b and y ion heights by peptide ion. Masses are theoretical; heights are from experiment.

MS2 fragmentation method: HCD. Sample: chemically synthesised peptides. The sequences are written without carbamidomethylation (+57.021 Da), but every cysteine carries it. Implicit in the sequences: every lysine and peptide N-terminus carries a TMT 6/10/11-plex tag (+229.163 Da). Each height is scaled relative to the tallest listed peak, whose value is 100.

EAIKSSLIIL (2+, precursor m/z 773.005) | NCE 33
650.916, 100 b8^2;
707.458, 60 b9^2;
594.374, 52 b7^2;
537.832, 13 b6^2;
359.213, 4 b1;
245.186, 3 y2;
494.316, 3 b5^2;
430.250, 2 b2;
543.334, 2 b3;
1187.740, 2 b7;
1002.676, 1 y7;
1186.797, 1 y9;
1300.824, 1 b8

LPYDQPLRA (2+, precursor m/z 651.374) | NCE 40
343.254, 100 b1;
584.352, 98 y5;
959.495, 52 y8;
718.397, 48 b4;
846.456, 22 b5;
456.293, 18 y4;
603.370, 12 b3;
246.156, 7 y2;
699.378, 7 y6;
862.442, 6 y7;
943.509, 4 b6;
1056.593, 2 b7

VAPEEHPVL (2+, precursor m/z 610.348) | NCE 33
446.740, 100 b6^2;
328.223, 77 y3;
755.414, 48 b5;
892.473, 38 b6;
544.801, 32 b8^2;
495.266, 27 b7^2;
400.276, 26 b2;
329.239, 21 b1;
626.371, 16 b4;
231.170, 10 y2;
465.282, 3 y4;
594.325, 2 y5;
891.457, 1 y8

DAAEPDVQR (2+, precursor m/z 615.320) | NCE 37
828.394, 100 b6;
616.314, 93 b4;
402.246, 83 y3;
614.326, 57 y5;
885.442, 42 y8;
175.119, 33 y1;
487.271, 29 b3;
345.197, 26 b1;
416.234, 16 b2;
927.462, 15 b7;
814.405, 10 y7;
1055.521, 8 b8;
303.178, 5 y2;
743.368, 5 y6;
713.367, 3 b5;
517.273, 2 y4

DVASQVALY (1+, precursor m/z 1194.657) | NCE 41
345.197, 100 b1;
444.266, 48 b2;
515.303, 48 b3;
602.335, 39 b4;
730.393, 38 b5;
829.462, 8 b6;
900.499, 2 b7

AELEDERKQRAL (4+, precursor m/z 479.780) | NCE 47
430.250, 100 b2;
301.207, 48 b1;
377.238, 22 y7^3;
787.404, 22 b5;
543.334, 19 b3;
487.299, 14 y4;
422.782, 11 y5^2;
672.377, 11 b4;
132.102, 10 y1;
359.240, 5 y3;
687.389, 5 y9^2;
715.406, 5 b8^2;
203.139, 4 y2;
334.224, 3 y6^3;
536.777, 2 b7^2